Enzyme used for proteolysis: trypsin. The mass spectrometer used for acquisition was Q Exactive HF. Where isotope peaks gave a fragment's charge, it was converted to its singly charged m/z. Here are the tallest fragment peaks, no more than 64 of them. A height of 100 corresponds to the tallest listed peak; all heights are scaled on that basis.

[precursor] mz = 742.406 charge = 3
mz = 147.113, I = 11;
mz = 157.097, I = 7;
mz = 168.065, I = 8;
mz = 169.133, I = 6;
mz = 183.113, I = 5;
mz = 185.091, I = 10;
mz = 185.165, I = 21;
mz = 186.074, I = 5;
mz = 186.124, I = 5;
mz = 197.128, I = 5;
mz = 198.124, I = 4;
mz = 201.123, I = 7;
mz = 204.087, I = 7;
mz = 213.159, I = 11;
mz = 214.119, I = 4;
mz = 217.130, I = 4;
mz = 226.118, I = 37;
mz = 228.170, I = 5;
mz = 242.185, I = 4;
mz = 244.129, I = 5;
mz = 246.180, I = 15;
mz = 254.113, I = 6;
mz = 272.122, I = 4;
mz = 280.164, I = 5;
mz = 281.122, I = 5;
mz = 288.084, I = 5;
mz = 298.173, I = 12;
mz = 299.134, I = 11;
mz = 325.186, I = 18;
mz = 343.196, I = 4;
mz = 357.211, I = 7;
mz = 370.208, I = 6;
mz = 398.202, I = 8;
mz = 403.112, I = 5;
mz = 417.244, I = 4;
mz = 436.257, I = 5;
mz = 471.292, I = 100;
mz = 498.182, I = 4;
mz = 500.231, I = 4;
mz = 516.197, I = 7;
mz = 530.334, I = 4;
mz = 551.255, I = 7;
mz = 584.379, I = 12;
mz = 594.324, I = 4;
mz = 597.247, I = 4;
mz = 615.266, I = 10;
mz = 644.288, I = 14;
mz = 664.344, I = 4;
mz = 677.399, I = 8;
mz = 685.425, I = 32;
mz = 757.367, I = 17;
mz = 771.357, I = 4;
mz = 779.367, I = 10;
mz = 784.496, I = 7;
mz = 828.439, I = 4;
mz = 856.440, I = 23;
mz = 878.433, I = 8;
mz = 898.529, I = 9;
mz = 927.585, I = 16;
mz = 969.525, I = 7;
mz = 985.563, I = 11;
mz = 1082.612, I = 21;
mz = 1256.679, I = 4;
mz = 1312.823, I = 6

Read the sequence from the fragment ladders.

Charge 3+ and m/z 742.406 put the neutral mass of the precursor at 2224.196 Da.

y series, C-terminal end first, starting from the mass of water plus a proton (19.018):
y1 147.113: +128.095 = K
y2 246.180: +99.067 = V
y4 471.292: +225.112 = a gap that could be P + Q
y5 584.379: +113.087 = L/I
y6 685.425: +101.046 = T
y7 784.496: +99.071 = V
y8 898.529: +114.033 = N
y9 985.563: +87.034 = S
y10 1082.612: +97.049 = P
y12 1256.679: +174.067 = a mass that would fit S + S
MH+ exceeds the last y ion by 968.52, corresponding to a gap (residues unknown)

b series from the N-terminal end, starting value H+ (1.007):
b2 242.185: +241.178 = a gap that could be K + L/I
b3 357.211: +115.026 = D
b(n) 644.288: +287.077 = a gap (residues unknown)
b(n) 757.367: +113.079 = L/I
b(n) 856.440: +99.073 = V
b(n) 969.525: +113.085 = L/I

These steps get as far as [241.178 Da]D[287.077 Da]LVL[174.067 Da]PSNVTL[225.112 Da]VK, leaving the gaps open. L = Leu or Ile.

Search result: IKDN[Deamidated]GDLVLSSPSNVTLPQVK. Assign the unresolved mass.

- IK: calculated 241.179, observed 241.178
- N[Deamidated]GD: calculated 287.075, observed 287.077
- SS: calculated 174.064, observed 174.067
- PQ: calculated 225.111, observed 225.112
The peptide's calculated mass is 2224.195 Da.

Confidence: 95%
Fragment assignments: {"y1": 147.113, "internal SP-28": 157.097, "internal LS-18": 183.113, "internal SP": 185.091, "internal LV-28": 185.165, "internal NV-28": 186.124, "internal PQ-28": 198.124, "internal LS": 201.123, "internal LV": 213.159, "internal NV": 214.119, "internal PQ": 226.118, "y2-18": 228.170, "b2": 242.185, "internal KD": 244.129, "y2": 246.180, "internal SSP-18": 254.113, "internal SSP": 272.122, "internal PSN-18": 281.122, "internal DN[Deamidated]G": 288.084, "internal PSN": 299.134, "internal PQV": 325.186, "b3": 357.211, "internal PSNV": 398.202, "internal DN[Deamidated]GD": 403.112, "y4": 471.292, "y5": 584.379, "b6": 644.288, "b13^2": 664.344, "y6": 685.425, "b7": 757.367, "y7": 784.496, "a8": 828.439, "b8": 856.440, "y8": 898.529, "b9": 969.525, "y9": 985.563, "y10": 1082.612, "y12": 1256.679}